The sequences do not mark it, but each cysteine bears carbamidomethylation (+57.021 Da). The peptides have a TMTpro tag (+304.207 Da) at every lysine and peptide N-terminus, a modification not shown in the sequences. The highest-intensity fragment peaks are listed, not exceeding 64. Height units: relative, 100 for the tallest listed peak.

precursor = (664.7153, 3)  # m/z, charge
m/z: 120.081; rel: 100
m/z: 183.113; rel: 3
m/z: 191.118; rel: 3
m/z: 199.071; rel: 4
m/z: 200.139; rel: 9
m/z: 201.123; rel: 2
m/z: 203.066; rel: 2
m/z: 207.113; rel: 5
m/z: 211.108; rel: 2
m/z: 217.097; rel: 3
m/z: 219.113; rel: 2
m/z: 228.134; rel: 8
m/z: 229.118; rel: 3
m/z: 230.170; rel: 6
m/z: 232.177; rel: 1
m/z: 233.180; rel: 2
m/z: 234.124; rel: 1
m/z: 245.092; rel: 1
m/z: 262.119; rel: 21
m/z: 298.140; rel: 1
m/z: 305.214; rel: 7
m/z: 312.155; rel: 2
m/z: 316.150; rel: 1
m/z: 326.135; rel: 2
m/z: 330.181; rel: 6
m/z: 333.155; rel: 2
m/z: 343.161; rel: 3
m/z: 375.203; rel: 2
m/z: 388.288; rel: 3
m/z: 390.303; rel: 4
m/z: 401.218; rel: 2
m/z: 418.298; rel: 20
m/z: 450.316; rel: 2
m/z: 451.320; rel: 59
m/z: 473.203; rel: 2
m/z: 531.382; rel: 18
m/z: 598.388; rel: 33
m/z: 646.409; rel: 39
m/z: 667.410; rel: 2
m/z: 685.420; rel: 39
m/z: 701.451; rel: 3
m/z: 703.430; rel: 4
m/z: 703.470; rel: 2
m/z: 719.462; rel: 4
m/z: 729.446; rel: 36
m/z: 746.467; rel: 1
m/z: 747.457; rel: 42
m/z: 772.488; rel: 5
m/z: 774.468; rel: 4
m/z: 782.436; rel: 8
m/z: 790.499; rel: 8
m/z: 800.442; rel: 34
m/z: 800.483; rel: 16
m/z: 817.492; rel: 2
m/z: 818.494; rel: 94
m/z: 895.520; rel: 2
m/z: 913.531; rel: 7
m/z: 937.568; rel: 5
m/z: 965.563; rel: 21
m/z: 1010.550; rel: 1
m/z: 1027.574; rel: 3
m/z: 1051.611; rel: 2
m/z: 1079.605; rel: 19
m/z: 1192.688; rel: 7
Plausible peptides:
1. LLDTAFNLDSFK - 99%
Molecular formula: C80[13C]14H148N16[15N]4O26
Monoisotopic mass: 1991.1225 Da
Precursor error: +0.8 ppm
Backbone bonds with an ion: 11 of 11
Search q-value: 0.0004
Neutral mass: 1991.124 Da
Order taken from the database: none
Assignments: 120.081 -> imm(F) | 191.118 -> internal AF-CO | 200.139 -> internal NL-CO | 201.123 -> internal LD-CO | 203.066 -> internal DS | 219.113 -> internal AF | 228.134 -> internal NL | 229.118 -> internal LD | 234.124 -> internal FN-CO | 262.119 -> internal FN | 298.140 -> internal LDS-H2O | 305.214 -> cleaved tag | 316.150 -> internal LDS | 333.155 -> internal AFN | 343.161 -> internal NLD | 375.203 -> internal FNL | 390.303 -> a(1) | 418.298 -> b(1) | 451.320 -> y(1) | 531.382 -> b(2) | 598.388 -> y(2) | 646.409 -> b(3) | 667.410 -> y(3)-H2O | 685.420 -> y(3) | 719.462 -> a(4) | 729.446 -> b(4)-H2O | 747.457 -> b(4) | 782.436 -> y(4)-H2O | 790.499 -> a(5) | 800.442 -> y(4) | 800.483 -> b(5)-H2O | 818.494 -> b(5) | 895.520 -> y(5)-H2O | 913.531 -> y(5) | 937.568 -> a(6) | 965.563 -> b(6) | 1010.550 -> y(6)-NH3 | 1027.574 -> y(6) | 1051.611 -> a(7) | 1079.605 -> b(7) | 1192.688 -> b(8)

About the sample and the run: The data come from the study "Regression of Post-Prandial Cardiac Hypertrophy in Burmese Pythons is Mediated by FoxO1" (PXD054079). The biological material was derived from Python bivittatus. Sample details: material: heart ventricle tissue; mixed: pooled feeding timepoints (TMT multiplex). Peptides were generated by digestion with trypsin. Instrument used: Q Exactive HF-X. These are deconvoluted peaks, so an ion of higher charge, the precursor included, can appear at its 1+ m/z.